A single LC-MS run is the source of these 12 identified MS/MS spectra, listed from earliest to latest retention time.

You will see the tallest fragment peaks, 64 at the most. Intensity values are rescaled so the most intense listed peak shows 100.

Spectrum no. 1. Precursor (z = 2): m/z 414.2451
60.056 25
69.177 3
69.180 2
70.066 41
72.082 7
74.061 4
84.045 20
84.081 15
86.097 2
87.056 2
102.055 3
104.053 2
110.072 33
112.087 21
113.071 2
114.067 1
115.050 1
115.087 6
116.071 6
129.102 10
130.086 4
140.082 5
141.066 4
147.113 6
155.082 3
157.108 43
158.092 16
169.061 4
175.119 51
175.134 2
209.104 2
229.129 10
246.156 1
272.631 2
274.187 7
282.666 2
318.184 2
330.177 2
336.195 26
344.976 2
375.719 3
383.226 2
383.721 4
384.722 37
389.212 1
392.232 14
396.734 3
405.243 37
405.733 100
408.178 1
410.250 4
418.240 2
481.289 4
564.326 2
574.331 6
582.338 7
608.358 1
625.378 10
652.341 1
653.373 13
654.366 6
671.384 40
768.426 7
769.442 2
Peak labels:
mz,ion
70.066,imm. P
72.082,imm. V
74.061,imm. T
112.087,imm. R-NH3
155.082,int PG
157.108,y1-H2O
158.092,y1-NH3
175.119,y1
229.129,y2-NH3
246.156,y2
282.666,b6-H2O++
318.184,b7-H2O++
330.177,y3-NH3
336.195,y7++
405.243,prec-H2O++
405.733,prec-NH3++
410.250,b4
418.240,y4
481.289,b5
564.326,b6-H2O
574.331,y6
582.338,b6
625.378,a7
653.373,b7
671.384,y7
Likeliest peptide: RPGVATAR
Probability correct: 99%
Cleavages seen: 6 of 7
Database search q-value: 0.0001
Precursor neutral mass: 826.476 Da

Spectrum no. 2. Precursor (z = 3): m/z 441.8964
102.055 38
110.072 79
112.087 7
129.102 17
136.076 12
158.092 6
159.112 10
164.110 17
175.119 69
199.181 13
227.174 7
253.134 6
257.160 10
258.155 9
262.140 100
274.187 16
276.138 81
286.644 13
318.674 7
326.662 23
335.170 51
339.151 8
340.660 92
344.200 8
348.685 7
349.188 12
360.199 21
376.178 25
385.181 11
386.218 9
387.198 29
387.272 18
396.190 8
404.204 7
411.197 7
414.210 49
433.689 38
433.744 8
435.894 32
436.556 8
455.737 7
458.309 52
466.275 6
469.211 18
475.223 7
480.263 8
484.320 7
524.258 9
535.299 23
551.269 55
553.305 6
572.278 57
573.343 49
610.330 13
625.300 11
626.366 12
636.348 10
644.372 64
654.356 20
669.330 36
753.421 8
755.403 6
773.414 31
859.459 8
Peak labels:
mz,ion
102.055,imm. E
110.072,imm. H
112.087,imm. R-NH3
158.092,y1-NH3
175.119,y1
257.160,y2-NH3
274.187,y2
276.138,b4++
340.660,b5++
376.178,b6++
386.218,a3
387.272,y3
414.210,b3
433.689,b7++
435.894,prec-H2O+++
455.737,y8++
458.309,y4
469.211,b8++
551.269,b4
626.366,y6-H2O
644.372,y6
755.403,y7-H2O
773.414,y7
Likeliest peptide: RQEHEADAIVR
Probability correct: 99%
Cleavages seen: 8 of 10
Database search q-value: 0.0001
Precursor neutral mass: 1322.667 Da

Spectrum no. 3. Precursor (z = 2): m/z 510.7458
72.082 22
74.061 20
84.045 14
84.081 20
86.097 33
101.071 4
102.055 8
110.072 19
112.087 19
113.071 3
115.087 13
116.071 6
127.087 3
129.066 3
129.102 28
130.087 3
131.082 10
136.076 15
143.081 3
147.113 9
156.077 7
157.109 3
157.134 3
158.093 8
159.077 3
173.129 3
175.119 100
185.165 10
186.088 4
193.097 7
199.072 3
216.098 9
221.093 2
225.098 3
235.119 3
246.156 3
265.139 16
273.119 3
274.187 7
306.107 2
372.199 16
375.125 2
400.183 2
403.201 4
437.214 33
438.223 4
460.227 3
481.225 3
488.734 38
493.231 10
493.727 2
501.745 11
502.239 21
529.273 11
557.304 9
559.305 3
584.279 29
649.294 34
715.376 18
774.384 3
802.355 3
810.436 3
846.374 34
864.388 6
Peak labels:
mz,ion
74.061,a1
112.087,imm. R-NH3
157.109,y1-H2O
158.093,y1-NH3
175.119,y1
199.072,b2-NH3
216.098,b2
273.119,y2-NH3
372.199,b3
403.201,y6++
437.214,y3
460.227,y7++
501.745,prec-H2O++
584.279,b5
649.294,y5
846.374,b7
Likeliest peptide: TNRPDFDR
Probability correct: 98%
Cleavages seen: 5 of 7
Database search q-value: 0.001
Precursor neutral mass: 1019.477 Da

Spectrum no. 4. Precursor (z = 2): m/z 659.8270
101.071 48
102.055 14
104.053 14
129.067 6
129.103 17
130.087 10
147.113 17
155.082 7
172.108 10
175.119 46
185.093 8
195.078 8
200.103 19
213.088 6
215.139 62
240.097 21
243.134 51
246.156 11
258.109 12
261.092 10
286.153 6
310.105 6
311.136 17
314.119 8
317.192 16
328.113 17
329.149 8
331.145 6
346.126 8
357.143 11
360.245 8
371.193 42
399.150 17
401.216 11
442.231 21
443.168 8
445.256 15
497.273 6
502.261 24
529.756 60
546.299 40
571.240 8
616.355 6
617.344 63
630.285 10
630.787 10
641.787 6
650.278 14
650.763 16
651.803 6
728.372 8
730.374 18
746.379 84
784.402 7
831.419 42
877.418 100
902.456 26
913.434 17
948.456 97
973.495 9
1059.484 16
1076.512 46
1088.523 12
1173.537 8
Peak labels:
mz,ion
101.071,imm. Q
102.055,imm. E
104.053,imm. M
172.108,int QA-CO
175.119,y1
200.103,int QA
215.139,a2
240.097,int EQ-H2O
243.134,b2
246.156,y2
258.109,int EQ
261.092,int ME
317.192,y3
331.145,int QAM
371.193,b3
442.231,b4
445.256,y4
529.756,y10-H2O++
546.299,y5
728.372,y7-H2O
746.379,y7
877.418,y8
948.456,y9
1059.484,y10-NH3
1076.512,y10
Likeliest peptide: LEQAMEATQAAR
Probability correct: 99%
Cleavages seen: 9 of 11
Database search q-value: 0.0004
Precursor neutral mass: 1317.639 Da

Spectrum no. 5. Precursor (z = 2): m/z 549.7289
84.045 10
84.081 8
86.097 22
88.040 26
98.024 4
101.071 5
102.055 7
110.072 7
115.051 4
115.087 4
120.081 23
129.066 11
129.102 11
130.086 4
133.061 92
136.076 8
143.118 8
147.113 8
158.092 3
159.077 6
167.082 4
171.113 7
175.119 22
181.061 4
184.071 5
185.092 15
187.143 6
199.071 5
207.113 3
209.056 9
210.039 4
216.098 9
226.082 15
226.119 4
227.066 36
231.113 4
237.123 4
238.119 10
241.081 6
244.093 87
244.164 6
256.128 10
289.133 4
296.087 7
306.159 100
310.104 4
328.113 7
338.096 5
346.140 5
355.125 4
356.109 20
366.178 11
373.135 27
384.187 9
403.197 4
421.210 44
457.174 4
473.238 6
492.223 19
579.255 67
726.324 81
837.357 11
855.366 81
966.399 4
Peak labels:
mz,ion
84.045,imm. E-H2O
88.040,a1
101.071,imm. Q
102.055,imm. E
120.081,imm. F
158.092,y1-NH3
159.077,int SA
175.119,y1
216.098,a2
226.082,b2-H2O
227.066,b2-NH3
244.093,b2
289.133,y2-NH3
306.159,y2
355.125,b3-H2O
356.109,b3-NH3
373.135,b3
492.223,y4
579.255,y5
726.324,y6
837.357,y7-H2O
855.366,y7
966.399,y8-NH3
Likeliest peptide: DQEFSADMR
Probability correct: 99%
Cleavages seen: 6 of 8
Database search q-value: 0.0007
Precursor neutral mass: 1097.443 Da

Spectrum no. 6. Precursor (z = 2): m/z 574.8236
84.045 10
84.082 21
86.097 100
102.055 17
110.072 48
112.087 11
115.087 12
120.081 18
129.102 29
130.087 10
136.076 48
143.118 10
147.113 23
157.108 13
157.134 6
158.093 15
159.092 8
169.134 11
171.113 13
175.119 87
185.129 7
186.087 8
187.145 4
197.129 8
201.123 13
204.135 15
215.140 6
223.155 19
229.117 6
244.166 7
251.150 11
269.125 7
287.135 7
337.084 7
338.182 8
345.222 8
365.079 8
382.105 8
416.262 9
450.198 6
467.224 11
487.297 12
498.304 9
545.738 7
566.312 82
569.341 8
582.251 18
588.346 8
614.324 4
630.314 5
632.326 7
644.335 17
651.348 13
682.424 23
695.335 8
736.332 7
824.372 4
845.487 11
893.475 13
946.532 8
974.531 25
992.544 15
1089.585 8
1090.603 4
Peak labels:
mz,ion
84.045,imm. E-H2O
86.097,imm. L/I
102.055,imm. E
112.087,imm. R-NH3
136.076,imm. Y
157.108,y1-H2O
157.134,int AL-CO
158.093,y1-NH3
175.119,y1
185.129,int AL
287.135,y2-NH3
450.198,y3-NH3
467.224,y3
498.304,b4
566.312,prec-NH3++
569.341,b5
651.348,y5
682.424,b6
845.487,b7
893.475,y7
946.532,a8
974.531,b8
992.544,y8
Likeliest peptide: RVLEALYER
Probability correct: 99%
Cleavages seen: 7 of 8
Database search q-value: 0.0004
Precursor neutral mass: 1147.633 Da

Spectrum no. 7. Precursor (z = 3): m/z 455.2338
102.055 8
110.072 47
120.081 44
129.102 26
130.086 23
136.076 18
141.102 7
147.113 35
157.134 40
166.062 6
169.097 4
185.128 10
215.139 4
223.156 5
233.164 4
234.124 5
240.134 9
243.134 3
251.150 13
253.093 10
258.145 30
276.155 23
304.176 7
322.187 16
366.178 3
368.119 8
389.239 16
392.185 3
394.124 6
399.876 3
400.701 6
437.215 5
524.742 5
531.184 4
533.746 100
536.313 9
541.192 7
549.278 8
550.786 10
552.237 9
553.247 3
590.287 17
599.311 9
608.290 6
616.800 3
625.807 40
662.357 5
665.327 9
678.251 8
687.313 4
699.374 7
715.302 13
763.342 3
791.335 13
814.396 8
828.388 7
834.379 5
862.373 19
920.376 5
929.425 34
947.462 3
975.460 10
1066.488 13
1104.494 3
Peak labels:
mz,ion
102.055,imm. E
110.072,imm. H
120.081,imm. F
129.102,y1-H2O
130.086,y1-NH3
136.076,imm. Y
147.113,y1
157.134,a2
185.128,b2
215.139,int IE-CO
223.156,int LH-CO
243.134,int IE
251.150,int LH
253.093,int HD
258.145,y2-H2O
276.155,y2
322.187,int ALH
366.178,int LHD
368.119,int HDD
389.239,y3
394.124,int DDY
437.215,int ALHD
524.742,y8-H2O++
531.184,int HDDY
533.746,y8++
536.313,y4
541.192,int DDYF
590.287,y9++
616.800,y10-H2O++
625.807,y10++
665.327,b6
699.374,y5
814.396,y6
828.388,b7
929.425,y7
947.462,a8
975.460,b8
1066.488,y8
Likeliest peptide: IALHDDYFIEK
Probability correct: 99%
Cleavages seen: 10 of 10
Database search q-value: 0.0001
Precursor neutral mass: 1362.680 Da

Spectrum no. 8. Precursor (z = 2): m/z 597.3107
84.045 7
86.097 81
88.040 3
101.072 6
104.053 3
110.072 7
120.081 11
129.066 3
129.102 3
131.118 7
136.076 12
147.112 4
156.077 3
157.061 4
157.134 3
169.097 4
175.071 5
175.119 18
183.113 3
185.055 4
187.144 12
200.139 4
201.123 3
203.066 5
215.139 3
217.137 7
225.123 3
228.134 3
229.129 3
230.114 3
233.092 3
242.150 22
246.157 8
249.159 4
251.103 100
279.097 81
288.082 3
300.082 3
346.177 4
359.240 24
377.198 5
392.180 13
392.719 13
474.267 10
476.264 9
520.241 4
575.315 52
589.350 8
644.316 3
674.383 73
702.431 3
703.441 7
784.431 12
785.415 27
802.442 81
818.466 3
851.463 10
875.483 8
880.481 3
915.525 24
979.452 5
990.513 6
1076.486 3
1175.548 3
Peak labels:
mz,ion
84.045,imm. Q-NH3
86.097,imm. L/I
88.040,a1
101.072,imm. Q
136.076,imm. Y
175.119,y1
183.113,int VT-H2O
200.139,int QV-CO
201.123,int VT
228.134,int QV
229.129,y2-NH3
242.150,int IQ
246.157,y2
251.103,a2
279.097,b2
359.240,y3
392.180,b3
392.719,y7-H2O++
474.267,y4
520.241,b4
575.315,y5
674.383,y6
784.431,y7-H2O
785.415,y7-NH3
802.442,y7
915.525,y8
Likeliest peptide: DYIQVTDLAR
Probability correct: 99%
Cleavages seen: 8 of 9
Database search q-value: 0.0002
Precursor neutral mass: 1192.607 Da

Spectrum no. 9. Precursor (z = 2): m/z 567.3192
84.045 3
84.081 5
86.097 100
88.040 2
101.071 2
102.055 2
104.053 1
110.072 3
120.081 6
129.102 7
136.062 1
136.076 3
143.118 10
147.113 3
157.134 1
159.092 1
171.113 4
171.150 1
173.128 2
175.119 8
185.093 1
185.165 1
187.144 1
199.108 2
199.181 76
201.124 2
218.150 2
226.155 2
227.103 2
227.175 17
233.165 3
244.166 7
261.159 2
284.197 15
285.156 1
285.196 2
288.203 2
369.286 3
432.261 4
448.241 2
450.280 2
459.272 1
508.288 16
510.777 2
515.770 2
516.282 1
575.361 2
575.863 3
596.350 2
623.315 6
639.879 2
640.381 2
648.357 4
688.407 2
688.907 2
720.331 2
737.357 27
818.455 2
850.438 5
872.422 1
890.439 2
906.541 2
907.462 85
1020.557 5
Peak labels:
mz,ion
86.097,imm. L/I
88.040,imm. D
136.076,imm. Y
143.118,int IG-CO
171.113,int IG
175.119,y1
199.181,a2
227.175,b2
284.197,b3
285.156,int GIN
288.203,y2
508.288,y4
510.777,y9++
623.315,y5
720.331,y6-NH3
737.357,y6
850.438,y7
890.439,y8-NH3
907.462,y8
1020.557,y9
Likeliest peptide: LIGINDGYLR
Probability correct: 99%
Cleavages seen: 8 of 9
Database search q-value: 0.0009
Precursor neutral mass: 1132.624 Da

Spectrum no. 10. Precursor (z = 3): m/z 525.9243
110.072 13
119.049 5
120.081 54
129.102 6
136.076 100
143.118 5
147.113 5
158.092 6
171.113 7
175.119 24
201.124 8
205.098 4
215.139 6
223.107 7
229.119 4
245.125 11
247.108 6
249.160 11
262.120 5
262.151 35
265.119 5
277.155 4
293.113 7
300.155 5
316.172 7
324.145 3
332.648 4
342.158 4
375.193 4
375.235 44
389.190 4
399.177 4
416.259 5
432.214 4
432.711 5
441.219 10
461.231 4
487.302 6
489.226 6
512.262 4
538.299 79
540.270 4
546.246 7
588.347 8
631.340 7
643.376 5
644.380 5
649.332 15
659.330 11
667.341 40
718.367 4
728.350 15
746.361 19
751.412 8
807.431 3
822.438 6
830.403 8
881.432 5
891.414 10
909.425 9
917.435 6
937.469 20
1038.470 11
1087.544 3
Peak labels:
mz,ion
110.072,imm. H
120.081,imm. F
136.076,imm. Y
143.118,int GL-CO
158.092,y1-NH3
171.113,int GL
175.119,y1
201.124,int LS
205.098,b2
245.125,y2-NH3
249.160,int YI-CO
262.151,y2
265.119,int YE-CO
277.155,int YI
293.113,int YE
342.158,int GFH
375.235,y3
399.177,int GFHG
461.231,a4
489.226,b4
538.299,y4
546.246,b5
649.332,y5-H2O
659.330,b6
667.341,y5
718.367,a7
728.350,b7-H2O
746.361,b7
830.403,y6
881.432,a8
891.414,b8-H2O
909.425,b8
917.435,y7
1038.470,b9
1087.544,y9
Likeliest peptide: FGFHGLSYEYISR
Probability correct: 98%
Cleavages seen: 10 of 12
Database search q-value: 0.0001
Precursor neutral mass: 1574.751 Da

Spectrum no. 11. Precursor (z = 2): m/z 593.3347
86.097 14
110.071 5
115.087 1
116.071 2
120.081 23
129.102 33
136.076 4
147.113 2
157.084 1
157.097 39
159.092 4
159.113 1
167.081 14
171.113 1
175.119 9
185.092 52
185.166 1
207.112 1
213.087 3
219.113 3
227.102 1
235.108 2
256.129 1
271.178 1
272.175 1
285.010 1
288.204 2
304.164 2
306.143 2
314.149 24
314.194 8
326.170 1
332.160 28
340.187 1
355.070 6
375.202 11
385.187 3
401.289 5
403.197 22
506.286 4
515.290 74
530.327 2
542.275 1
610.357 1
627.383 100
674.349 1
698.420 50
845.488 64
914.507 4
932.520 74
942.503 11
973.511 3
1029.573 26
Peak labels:
mz,ion
86.097,imm. L/I
120.081,imm. F
129.102,a2
157.097,b2
167.081,int PS-H2O
175.119,y1
185.092,int PS
207.112,int SF-CO
219.113,int FA
227.102,int PE
235.108,int SF
271.178,y2-NH3
288.204,y2
306.143,int SFA
314.149,int PSF-H2O
314.194,y5++
332.160,int PSF
340.187,int PEI
401.289,y3
403.197,int PSFA
506.286,y9-H2O++
515.290,y9++
530.327,y4
610.357,y5-NH3
627.383,y5
698.420,y6
845.488,y7
914.507,y8-H2O
932.520,y8
1029.573,y9
Likeliest peptide: GVPSFAPEILR
Probability correct: 99%
Cleavages seen: 9 of 10
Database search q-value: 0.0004
Precursor neutral mass: 1184.655 Da

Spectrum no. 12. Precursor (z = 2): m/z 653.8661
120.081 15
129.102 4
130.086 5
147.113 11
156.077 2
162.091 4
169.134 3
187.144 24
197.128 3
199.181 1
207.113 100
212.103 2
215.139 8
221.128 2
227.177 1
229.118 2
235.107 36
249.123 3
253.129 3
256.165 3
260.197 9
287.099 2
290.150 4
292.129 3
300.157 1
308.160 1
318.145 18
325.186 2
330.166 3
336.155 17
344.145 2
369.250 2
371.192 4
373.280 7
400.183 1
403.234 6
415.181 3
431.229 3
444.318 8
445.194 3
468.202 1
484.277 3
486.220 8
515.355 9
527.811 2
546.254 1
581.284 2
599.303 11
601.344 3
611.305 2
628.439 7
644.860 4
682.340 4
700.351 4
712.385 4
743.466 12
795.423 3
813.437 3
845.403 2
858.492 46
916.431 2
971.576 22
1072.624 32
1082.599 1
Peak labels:
mz,ion
120.081,imm. F
129.102,y1-H2O
130.086,y1-NH3
147.113,y1
187.144,int TL-CO
197.128,int TL-H2O
199.181,int LI-CO
207.113,a2
215.139,int TL
221.128,int FT-CO
227.177,int LI
229.118,int LD
235.107,b2
249.123,int FT
256.165,int LAA
260.197,y2
300.157,int DLA
308.160,a3
318.145,b3-H2O
330.166,int TLD
336.155,b3
344.145,int LDD
369.250,int LAAL
371.192,int DLAA
373.280,y3
415.181,int DDLA
431.229,b4-H2O
444.318,y4
445.194,int TLDD
515.355,y5
527.811,y10-H2O++
546.254,b5-H2O
601.344,y11-H2O++
628.439,y6
644.860,prec-H2O++
743.466,y7
845.403,b8-H2O
858.492,y8
971.576,y9
1072.624,y10
Likeliest peptide: SFTLDDLAALIK
Probability correct: 99%
Cleavages seen: 10 of 11
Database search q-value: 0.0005
Precursor neutral mass: 1305.718 Da

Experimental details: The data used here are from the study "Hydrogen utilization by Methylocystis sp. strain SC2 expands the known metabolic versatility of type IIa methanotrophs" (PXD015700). Organism(s): Methylocystis hydrogenophila. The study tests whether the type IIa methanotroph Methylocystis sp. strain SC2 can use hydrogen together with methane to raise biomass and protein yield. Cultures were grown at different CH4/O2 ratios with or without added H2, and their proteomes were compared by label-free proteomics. Conditions of this sample: strain: SC2; material: cells. Digestion: trypsin. Spectra from Q Exactive.